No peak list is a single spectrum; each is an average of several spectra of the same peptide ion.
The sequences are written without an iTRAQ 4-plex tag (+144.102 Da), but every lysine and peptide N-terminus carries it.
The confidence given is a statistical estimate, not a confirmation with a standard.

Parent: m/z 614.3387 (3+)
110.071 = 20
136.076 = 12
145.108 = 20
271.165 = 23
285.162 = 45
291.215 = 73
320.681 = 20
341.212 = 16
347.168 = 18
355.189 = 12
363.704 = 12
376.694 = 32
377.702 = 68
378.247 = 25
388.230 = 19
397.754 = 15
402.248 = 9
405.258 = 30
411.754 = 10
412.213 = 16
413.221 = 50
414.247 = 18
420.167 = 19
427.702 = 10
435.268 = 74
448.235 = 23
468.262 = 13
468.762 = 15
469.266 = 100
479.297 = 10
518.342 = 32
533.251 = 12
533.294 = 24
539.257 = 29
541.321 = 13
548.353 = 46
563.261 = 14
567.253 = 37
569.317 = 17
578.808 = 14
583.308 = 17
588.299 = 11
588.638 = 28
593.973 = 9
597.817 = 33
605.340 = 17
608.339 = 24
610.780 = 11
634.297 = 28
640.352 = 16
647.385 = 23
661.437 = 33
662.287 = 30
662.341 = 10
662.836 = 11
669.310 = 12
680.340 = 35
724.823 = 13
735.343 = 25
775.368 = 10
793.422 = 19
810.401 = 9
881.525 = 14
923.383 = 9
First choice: EKYIDQEELNK, probability 99%
Mods: only the fixed ones
Formula: C73[13C]9H133N18[15N]3O26
Monoisotopic mass: 1839.9944 Da
Backbone bonds with an ion: 7 of 10
Annotation: 291.215 [y1] | 405.258 [y2] | 518.342 [y3] | 647.385 [y4] | 411.754 [b4(2+)] | 469.266 [b5(2+)] | 533.294 [b6(2+)] | 597.817 [b7(2+)] | 662.341 [b8(2+)] | 388.230 [y2-NH3] | 608.339 [p-H2O(3+)] | 136.076 [immonium Y] | 145.108 [whole tag] | 662.836 [b8(2+) 13C]

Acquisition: Organism: Plasmodium falciparum. Acquired with HCD fragmentation.